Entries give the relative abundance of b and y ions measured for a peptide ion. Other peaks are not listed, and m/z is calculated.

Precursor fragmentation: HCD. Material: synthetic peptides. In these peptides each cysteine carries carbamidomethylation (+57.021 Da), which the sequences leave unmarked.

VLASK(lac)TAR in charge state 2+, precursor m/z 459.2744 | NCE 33
175.119;6 = y1
213.160;17 = b2
246.156;2 = y2
274.164;1 = y4^2+
284.197;2 = b3
317.680;3 = y5^2+
347.204;6 = y3
353.198;1 = y6^2+
372.219;1 = b7^2+
409.740;1 = y7^2+
547.320;7 = y4
634.352;28 = y5
705.389;100 = y6
818.473;18 = y7

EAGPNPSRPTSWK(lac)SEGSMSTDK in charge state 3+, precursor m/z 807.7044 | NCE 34
147.113;21 = y1
201.087;9 = b2
258.108;5 = b3
262.140;17 = y2
355.161;4 = b4
363.187;24 = y3
450.219;31 = y4
581.260;10 = y5
668.292;9 = y6
725.313;55 = y7
809.390;5 = b8
854.356;28 = y8
884.912;6 = y15^2+
928.428;8 = y16^2+
941.388;92 = y9
976.955;100 = y17^2+
1033.976;13 = y18^2+
1082.502;10 = y19^2+
1094.522;6 = b11
1111.013;13 = y20^2+
1141.504;23 = y10
1280.602;25 = b12
1480.718;4 = b13
1612.716;7 = y14

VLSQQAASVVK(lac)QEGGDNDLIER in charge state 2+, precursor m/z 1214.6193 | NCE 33
175.119;34 = y1
213.160;24 = b2
300.192;9 = b3
304.162;25 = y2
417.246;15 = y3
428.250;11 = b4
530.330;55 = y4
556.309;15 = b5
627.346;14 = b6
645.357;10 = y5
698.383;10 = b7
759.400;56 = y6
785.415;8 = b8
874.427;5 = y7
884.484;8 = b9
931.448;15 = y8
983.552;4 = b10
988.469;77 = y9
1117.512;59 = y10
1245.571;51 = y11
1445.687;100 = y12
1544.755;83 = y13
1643.823;26 = y14
1730.856;49 = y15
1801.893;31 = y16
1872.930;21 = y17

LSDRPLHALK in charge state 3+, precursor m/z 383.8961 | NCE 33
147.113;100 = y1
201.123;13 = b2
260.197;32 = y2
331.234;26 = y3
417.769;18 = y7^2+
468.293;15 = y4
518.799;40 = y9^2+
569.304;38 = b5
682.388;11 = b6
890.484;20 = b8

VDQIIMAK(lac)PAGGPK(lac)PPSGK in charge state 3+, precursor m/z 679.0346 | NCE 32
147.113;13 = y1
204.134;6 = y2
215.103;7 = b2
291.166;4 = y3
343.161;38 = b3
343.198;1 = y6^2+
388.219;11 = y4
391.724;13 = y7^2+
420.235;5 = y8^2+
448.745;2 = y9^2+
456.245;22 = b4
485.272;100 = y5
486.265;18 = b8^2+
532.790;29 = y11^2+
534.792;1 = b9^2+
569.329;11 = b5
632.848;6 = y12^2+
685.388;3 = y6
700.370;6 = b6
733.887;1 = y14^2+
771.407;14 = b7
782.441;22 = y7
790.429;1 = y15^2+
839.462;10 = y8
896.484;41 = y9
916.485;1 = b17^2+
967.521;12 = y10
968.514;2 = y18^2+
971.523;3 = b8
1064.573;63 = y11
1139.613;1 = b10
1196.634;1 = b11
1253.656;1 = b12
1264.690;1 = y12
1335.727;1 = y13
1466.767;1 = y14

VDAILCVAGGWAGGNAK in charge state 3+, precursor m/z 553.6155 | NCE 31
147.113;100 = y1
195.111;5 = y4^2+
215.103;20 = b2
218.150;16 = y2
259.140;9 = y6^2+
286.140;33 = b3
389.214;6 = y4
399.224;3 = b4
446.236;75 = y5
494.254;11 = y11^2+
512.308;8 = b5
517.273;78 = y6
672.339;18 = b6
703.352;30 = y7
760.374;14 = y8
771.407;20 = b7
817.395;62 = y9
888.432;19 = y10
956.487;7 = b10
987.501;2 = y11
1142.566;4 = b11

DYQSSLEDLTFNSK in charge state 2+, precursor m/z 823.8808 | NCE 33
147.113;37 = y1
234.145;52 = y2
279.098;64 = b2
348.188;75 = y3
407.156;60 = b3
477.232;6 = y8^2+
494.188;11 = b4
495.256;83 = y4
596.304;93 = y5
709.388;41 = y6
824.415;92 = y7
953.457;90 = y8
1066.542;50 = y9
1153.573;70 = y10
1240.606;100 = y11
1368.664;8 = y12

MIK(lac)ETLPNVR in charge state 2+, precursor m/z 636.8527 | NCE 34
175.119;91 = y1
245.132;11 = b2
274.187;3 = y2
388.230;3 = y3
445.248;22 = b3
485.283;68 = y4
500.263;3 = b8^2+
514.790;9 = y8^2+
574.291;3 = b4
598.367;23 = y5
699.415;79 = y6
828.457;99 = y7
1028.573;100 = y8
1141.658;7 = y9

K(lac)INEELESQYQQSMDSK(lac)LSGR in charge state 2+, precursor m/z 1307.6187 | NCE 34
175.119;20 = y1
232.140;19 = y2
314.207;39 = b2
319.172;51 = y3
428.250;28 = b3
432.257;33 = y4
557.293;25 = b4
632.373;14 = y5
686.336;25 = b5
719.405;100 = y6
799.420;9 = b6
834.432;33 = y7
928.462;4 = b7
965.472;30 = y8
1052.504;71 = y9
1143.553;4 = b9
1180.563;40 = y10
1308.621;46 = y11
1471.685;66 = y12
1599.743;28 = y13
1686.775;61 = y14
1815.818;29 = y15
1928.902;16 = y16

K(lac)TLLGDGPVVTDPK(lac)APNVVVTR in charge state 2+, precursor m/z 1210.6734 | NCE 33
175.119;8 = y1
276.167;3 = y2
302.171;11 = b2
375.235;6 = y3
415.255;21 = b3
474.303;6 = y4
528.339;3 = b4
687.415;2 = y6
700.388;4 = b6
757.409;2 = b7
784.468;34 = y7
855.505;12 = y8
953.530;2 = b9
1052.599;2 = b10
1055.621;2 = y9
1152.674;100 = y10
1267.700;11 = y11
1268.673;7 = b12
1368.748;26 = y12
1467.817;10 = y13
1566.885;2 = y14
1663.938;9 = y15
1720.959;8 = y16
1835.986;2 = y17
1893.008;6 = y18